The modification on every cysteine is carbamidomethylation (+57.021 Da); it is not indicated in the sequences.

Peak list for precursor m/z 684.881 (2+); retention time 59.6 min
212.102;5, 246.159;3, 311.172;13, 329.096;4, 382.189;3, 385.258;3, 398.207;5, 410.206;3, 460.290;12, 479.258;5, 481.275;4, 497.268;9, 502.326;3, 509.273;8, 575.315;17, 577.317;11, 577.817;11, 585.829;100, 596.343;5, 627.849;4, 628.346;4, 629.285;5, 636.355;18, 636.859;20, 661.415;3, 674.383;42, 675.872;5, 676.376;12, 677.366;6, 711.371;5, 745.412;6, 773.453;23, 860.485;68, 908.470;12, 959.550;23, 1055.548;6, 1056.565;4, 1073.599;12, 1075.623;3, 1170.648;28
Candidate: PTPNVSVVDLTAR [99%]
Chemical formula: C59H101N17O20
Theoretical neutral mass: 1367.7409 Da
Explained intensity: 84%
Bonds covered: 10 of 12
Neutral mass: 1367.747 Da
Termini: one end was not made by the enzyme
Residues the ladder does not order: L10-T11, A12-R13
Explained peaks: 246.159 is y2, 460.290 is y4, 575.315 is y5, 674.383 is y6, 773.453 is y7, 860.485 is y8, 959.550 is y9, 1073.599 is y10, 1170.648 is y11, 585.829 is y11++, 636.355 is y12++, 410.206 is b4, 509.273 is b5, 1056.565 is y10-NH3, 577.317 is y11-NH3++, 677.366 is b7-H2O, 481.275 is a5, 675.872 is parent-H2O++, 212.102 is int. PN, 311.172 is int. PNV, 398.207 is int. PNVS, 596.343 is int. PNVSVV, 577.817 is y11-NH3++ isotope, 636.859 is y12++ isotope

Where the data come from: Sample species: Adineta vaga. Sample conditions: material: whole animal soluble protein extract. The protein sample was treated with trypsin for digestion. Source instrument: timsTOF Pro.